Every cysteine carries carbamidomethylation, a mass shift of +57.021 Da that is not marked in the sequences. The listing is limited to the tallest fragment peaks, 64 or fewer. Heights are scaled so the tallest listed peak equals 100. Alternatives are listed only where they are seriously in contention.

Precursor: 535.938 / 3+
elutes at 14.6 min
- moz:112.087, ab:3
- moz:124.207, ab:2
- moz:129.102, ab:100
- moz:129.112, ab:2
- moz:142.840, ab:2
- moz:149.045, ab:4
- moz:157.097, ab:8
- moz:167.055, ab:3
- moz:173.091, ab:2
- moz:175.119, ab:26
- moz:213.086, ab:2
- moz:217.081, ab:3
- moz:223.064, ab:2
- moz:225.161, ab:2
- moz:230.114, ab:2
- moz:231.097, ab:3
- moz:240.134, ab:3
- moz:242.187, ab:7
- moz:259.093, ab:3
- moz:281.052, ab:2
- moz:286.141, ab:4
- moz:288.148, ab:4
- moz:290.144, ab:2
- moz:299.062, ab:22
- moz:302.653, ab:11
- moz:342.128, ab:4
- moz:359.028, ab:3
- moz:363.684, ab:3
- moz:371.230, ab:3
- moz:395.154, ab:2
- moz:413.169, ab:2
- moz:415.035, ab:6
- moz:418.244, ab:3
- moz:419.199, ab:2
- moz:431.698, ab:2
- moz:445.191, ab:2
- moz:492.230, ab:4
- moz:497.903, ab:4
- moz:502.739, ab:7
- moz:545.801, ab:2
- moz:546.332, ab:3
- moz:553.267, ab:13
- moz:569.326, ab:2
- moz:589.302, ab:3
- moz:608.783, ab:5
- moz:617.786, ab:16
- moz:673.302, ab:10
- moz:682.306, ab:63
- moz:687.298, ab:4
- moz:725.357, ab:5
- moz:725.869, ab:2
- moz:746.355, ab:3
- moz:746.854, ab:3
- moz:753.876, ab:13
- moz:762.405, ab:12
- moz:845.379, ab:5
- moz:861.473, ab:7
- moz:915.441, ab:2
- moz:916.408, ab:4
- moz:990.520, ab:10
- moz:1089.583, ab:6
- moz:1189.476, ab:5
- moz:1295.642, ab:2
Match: VGGSSEVEVSEKKDR [90%]; alternatively LKEETAASAEERDR selected as M+1 [5%]
Modifications: none; Calculated monoisotopic mass: 1604.8006 Da; Matched intensity: 43%; Backbone bonds with an ion: 10 of 14; Protein match: Heat shock protein 60 (EmuJ_001190900, A0A068XUP7); Residues whose order the peaks leave open: G3-E6, S10-E11
Fragment ions (first sequence): 112.09 is imm(R-NH3) | 129.10 is a2 | 129.11 is imm(R) | 157.10 is b2 | 175.12 is y1 | 217.08 is int. SE | 290.14 is y2 | 418.24 is y3 | 445.19 is int. SEVE | 546.33 is y4 | 725.36 is y13(2+) | 753.88 is y14(2+) | 762.41 is y6 | 861.47 is y7 | 990.52 is y8 | 1089.58 is y9

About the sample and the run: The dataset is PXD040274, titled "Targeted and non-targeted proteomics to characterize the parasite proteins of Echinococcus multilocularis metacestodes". Organism(s): Echinococcus multilocularis. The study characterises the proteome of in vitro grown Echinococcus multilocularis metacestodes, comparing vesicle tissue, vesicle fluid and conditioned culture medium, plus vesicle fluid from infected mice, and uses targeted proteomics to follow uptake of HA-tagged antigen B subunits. Sample conditions: material: metacestode vesicle tissue; method: nanoLC C18, Q Exactive, data-dependent label-free. Peptides were generated by digestion with trypsin. Fragmentation = HCD.